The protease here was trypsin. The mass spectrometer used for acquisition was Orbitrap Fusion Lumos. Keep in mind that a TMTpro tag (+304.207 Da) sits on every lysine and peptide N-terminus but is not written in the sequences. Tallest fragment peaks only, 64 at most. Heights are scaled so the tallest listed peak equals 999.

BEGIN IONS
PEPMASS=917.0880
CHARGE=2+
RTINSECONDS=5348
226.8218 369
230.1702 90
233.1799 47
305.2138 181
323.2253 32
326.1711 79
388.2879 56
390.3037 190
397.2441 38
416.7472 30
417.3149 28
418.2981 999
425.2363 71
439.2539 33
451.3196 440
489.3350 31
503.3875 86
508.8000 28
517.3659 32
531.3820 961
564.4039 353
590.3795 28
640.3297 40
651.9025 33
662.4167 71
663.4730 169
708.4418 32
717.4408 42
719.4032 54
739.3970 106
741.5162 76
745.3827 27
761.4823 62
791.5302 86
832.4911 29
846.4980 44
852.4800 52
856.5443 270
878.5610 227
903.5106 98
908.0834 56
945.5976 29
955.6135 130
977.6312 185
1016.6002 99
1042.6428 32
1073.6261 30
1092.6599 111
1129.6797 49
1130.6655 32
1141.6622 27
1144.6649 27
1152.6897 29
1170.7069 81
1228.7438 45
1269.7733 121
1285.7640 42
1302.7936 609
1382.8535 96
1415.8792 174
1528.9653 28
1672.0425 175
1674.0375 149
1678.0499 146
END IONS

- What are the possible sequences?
  #1 IIPLDVSQVLK	firm, 99%

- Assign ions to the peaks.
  {"418.2981": "b1", "531.3820": "b2", "1302.7936": "y9", "451.3196": "y1", "564.4039": "y2", "856.5443": "b5", "878.5610": "y5", "390.3037": "a1", "977.6312": "y6", "305.2138": "intact tag", "1415.8792": "y10", "663.4730": "y3", "955.6135": "b6", "1269.7733": "b9", "1092.6599": "y7", "1382.8535": "b10", "791.5302": "y4", "503.3875": "a2", "1170.7069": "b8", "326.1711": "internal PLD", "741.5162": "b4", "425.2363": "internal PLDV", "908.0834": "precursor-H2O^2", "1285.7640": "y9-NH3", "640.3297": "internal PLDVSQ", "651.9025": "y9^2", "439.2539": "internal IPLD", "1042.6428": "b7", "708.4418": "y10^2", "1152.6897": "b8-H2O"}

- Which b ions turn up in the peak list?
  b1, b2, b4, b5, b6, b7, b8, b9 and b10.

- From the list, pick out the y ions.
  y1, y2, y3, y4, y5, y6, y7, y9 and y10.

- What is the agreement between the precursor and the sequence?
  The error is -1.0 ppm relative to the theoretical m/z of 917.0889.

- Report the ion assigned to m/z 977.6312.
  The peak at m/z 977.6312 is y6: the last 6 residues (VSQVLK), charge 1+.